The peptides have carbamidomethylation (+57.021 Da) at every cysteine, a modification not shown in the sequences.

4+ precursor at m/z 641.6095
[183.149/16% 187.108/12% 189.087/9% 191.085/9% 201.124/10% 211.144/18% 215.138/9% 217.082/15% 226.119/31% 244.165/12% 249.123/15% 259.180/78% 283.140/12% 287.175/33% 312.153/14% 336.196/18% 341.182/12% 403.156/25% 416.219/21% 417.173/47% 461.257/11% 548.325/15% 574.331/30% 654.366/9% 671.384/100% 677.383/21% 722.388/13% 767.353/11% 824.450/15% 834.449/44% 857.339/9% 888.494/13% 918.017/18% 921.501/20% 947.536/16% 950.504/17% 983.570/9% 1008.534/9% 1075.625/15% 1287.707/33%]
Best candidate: (+26.02)-IFEANKPLLSHPDKIYPGQTLR - very weak, 35%
Precursor neutral mass: 2562.409 Da
Explained peaks:
internal PL-CO 183.149
internal LS 201.124
internal PL 211.144
internal TL 215.138
a(2) 259.180
internal PGQ 283.140
b(2) 287.175
y(6)++ 336.196
internal PDK 341.182
b(3) 416.219
y(5) 574.331
y(6) 671.384
y(7) 834.449
y(16)++ 918.017
y(8) 947.536
y(9) 1075.625
y(11) 1287.707

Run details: Digest: trypsin. For these measurements the instrument was Q Exactive and fragmentation was done by HCD.